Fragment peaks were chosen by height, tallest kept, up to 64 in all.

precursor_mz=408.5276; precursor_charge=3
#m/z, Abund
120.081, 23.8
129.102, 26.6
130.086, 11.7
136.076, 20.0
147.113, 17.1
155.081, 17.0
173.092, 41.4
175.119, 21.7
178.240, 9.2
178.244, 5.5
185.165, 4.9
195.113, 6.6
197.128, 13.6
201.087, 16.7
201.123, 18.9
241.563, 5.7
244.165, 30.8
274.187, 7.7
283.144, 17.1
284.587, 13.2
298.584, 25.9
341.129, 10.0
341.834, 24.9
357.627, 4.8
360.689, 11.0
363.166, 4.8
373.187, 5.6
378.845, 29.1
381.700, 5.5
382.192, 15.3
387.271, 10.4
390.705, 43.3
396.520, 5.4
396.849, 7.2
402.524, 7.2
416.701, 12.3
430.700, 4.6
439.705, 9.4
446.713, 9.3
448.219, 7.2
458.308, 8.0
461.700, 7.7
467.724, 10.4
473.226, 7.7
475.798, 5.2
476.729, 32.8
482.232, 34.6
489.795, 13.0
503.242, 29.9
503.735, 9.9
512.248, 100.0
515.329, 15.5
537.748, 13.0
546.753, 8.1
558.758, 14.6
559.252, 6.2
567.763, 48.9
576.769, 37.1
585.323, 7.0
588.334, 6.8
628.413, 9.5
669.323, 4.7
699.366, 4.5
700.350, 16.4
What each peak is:
- y1 +R, 175.12
- y2 +V, 274.19
- y3 +L, 387.27
- y4 +A, 458.31
- y5 +G, 515.33
- y6 +L, 628.41
- y8^2 +D[Cation:Ca]N, 448.22
- y9^2 +G, 476.73
- y10^2 +A, 512.25
- y10^3, 341.83
- y11^2 +E, 576.77
- b2 +AE, 201.09
- y8-NH3^2, 439.71
- y9-H2O^2, 467.72
- y10-H2O^2, 503.24
- y10-NH3^2, 503.74
- y11-H2O^2, 567.76
- a2, 173.09
- p-H2O^3, 402.52
Candidates, best first:
- AEAGDNLGALVR + a calcium ion in place of two protons (+37.947 Da) (site open)	probable, 90%
Source protein: Elongation factor Tu, mitochondrial (TUFM, P49411)
Location: 319-330
Neutral mass: 1222.561 Da

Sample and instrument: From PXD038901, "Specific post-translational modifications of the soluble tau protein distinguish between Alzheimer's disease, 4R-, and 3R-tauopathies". The sample was taken from Homo sapiens. Experimental condition: material: post mortem brain cortex. Digestion enzyme: trypsin. Peptides were fragmented with HCD and the spectra were recorded on Orbitrap Fusion Lumos.